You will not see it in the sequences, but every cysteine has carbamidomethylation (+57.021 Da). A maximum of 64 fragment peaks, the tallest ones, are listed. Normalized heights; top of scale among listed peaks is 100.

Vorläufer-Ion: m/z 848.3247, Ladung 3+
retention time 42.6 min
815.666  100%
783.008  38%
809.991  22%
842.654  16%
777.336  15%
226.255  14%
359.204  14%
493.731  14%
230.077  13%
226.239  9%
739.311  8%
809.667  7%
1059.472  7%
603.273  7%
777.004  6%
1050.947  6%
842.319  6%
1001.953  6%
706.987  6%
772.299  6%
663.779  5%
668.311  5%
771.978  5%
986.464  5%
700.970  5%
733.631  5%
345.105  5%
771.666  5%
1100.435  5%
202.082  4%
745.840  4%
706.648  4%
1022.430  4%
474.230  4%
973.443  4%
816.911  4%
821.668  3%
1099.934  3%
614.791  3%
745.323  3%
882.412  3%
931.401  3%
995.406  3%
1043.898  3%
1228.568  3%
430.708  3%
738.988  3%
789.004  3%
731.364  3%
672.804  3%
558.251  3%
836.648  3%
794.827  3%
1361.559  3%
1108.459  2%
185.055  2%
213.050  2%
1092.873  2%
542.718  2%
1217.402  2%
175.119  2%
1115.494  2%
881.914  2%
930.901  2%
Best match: NDDGGGS(ph)GSKFDLEGS(ph)EKEDSPR (near certain, 98%)
Modified residues: phosphorylation on S7 and phosphorylation on S16 | Molecular formula: C95H149N29O49P2 | Calculated monoisotopic mass: 2541.9534 Da | Precursor mass error: -0.5 ppm | Explained intensity: 57% | Stretches of unproven order: N1-D2, G4-S7, G8-K10, F11-D12, L13-E14, G15-S16, S21-P22
Fragment ions: {"y1": 175.12, "y3": 359.20, "y4": 474.23, "y5": 603.27, "y6": 731.36, "y7^2+": 430.71, "y9^2+": 542.72, "y11^2+": 663.78, "y13^2+": 794.83, "y16^2+": 930.90, "y20^2+": 1099.93, "b2": 230.08, "b3": 345.11, "b12": 1217.40, "b20^2+": 1092.87, "y9-98": 986.46, "y9-98^2+": 493.73, "y10-98": 1115.49, "y10-98^2+": 558.25, "y11-98": 1228.57, "y11-98^2+": 614.79, "y13-98^2+": 745.84, "y16-98^2+": 881.91, "y19-98^2+": 1022.43, "y20-98^2+": 1050.95, "y21-98^2+": 1108.46, "b2-17": 213.05, "b14-98": 1361.56, "b20-98^2+": 1043.90, "a2": 202.08, "p-98^3+": 815.67, "p-18^3+": 842.32, "p-17^3+": 842.65, "y16-98^2+ 13C": 882.41, "y16^2+ 13C": 931.40, "y20^2+ 13C": 1100.44}

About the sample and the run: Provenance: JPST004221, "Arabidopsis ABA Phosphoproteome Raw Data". The sample was sourced from Arabidopsis thaliana. The enzyme used for digestion was trypsin. Fragmentation: HCD; instrument: Q Exactive.